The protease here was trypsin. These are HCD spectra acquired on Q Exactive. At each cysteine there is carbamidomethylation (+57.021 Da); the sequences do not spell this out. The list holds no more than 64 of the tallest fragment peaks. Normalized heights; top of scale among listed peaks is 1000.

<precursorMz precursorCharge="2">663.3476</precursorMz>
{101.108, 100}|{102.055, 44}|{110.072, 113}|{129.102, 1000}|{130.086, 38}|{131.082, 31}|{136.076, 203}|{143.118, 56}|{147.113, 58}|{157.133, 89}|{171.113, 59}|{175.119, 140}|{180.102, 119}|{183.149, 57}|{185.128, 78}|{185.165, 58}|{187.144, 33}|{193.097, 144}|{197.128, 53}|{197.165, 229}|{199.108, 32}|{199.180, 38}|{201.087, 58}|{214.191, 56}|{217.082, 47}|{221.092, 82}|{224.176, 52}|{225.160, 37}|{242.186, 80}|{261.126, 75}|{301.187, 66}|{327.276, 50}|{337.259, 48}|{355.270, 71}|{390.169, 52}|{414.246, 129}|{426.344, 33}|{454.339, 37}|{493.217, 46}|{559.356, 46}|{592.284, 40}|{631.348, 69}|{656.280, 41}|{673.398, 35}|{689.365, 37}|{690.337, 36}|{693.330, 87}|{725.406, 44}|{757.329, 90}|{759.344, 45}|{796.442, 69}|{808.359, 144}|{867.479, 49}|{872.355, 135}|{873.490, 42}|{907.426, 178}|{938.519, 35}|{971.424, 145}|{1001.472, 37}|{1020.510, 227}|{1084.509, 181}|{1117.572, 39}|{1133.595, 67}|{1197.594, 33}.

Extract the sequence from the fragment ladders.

Charge 2+ and m/z 663.3476 put the neutral mass of the precursor at 1324.681 Da.

y series from the C-terminal end, starting value H2O + H+ (19.018):
y1 175.119: +156.101 = R
y(n) 493.217: +318.098 = a stretch that the mass alone does not identify
y(n) 656.280: +163.063 = Y
y(n) 757.329: +101.049 = T
y(n) 872.355: +115.026 = D
y(n) 971.424: +99.069 = V
y(n) 1084.509: +113.085 = L/I
y(n) 1197.594: +113.085 = L/I
Difference between MH+ and the last y ion: 128.09 = K

b ladder, read from the N-terminal end, beginning with a proton (1.007):
b2 242.186: +241.179 = a gap that could be K + L/I
b3 355.270: +113.084 = L/I
b4 454.339: +99.069 = V

The steps fix KLLVDTY[gap 318.098]R, where a mass stands for residues that they leave open. I and L are not distinguished.

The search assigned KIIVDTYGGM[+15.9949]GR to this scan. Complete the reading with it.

318.098 = GGM[+15.9949]G (calculated 318.100)
Whole peptide: calculated 1324.681 Da, measured 1324.681.

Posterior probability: 99%
Annotation:
- 175.119: y1
- 493.217: y5
- 656.280: y6
- 757.329: y7
- 872.355: y8
- 971.424: y9
- 1084.509: y10
- 1197.594: y11
- 242.186: b2
- 355.270: b3
- 454.339: b4
- 592.284: y6-CH4SO
- 693.330: y7-CH4SO
- 808.359: y8-CH4SO
- 907.426: y9-CH4SO
- 1020.510: y10-CH4SO
- 1133.595: y11-CH4SO
- 224.176: b2-H2O
- 225.160: b2-NH3
- 337.259: b3-H2O
- 101.108: a1
- 214.191: a2
- 327.276: a3
- 426.344: a4
- 631.348: parent-CH4SO^2
- 136.076: Imm-Y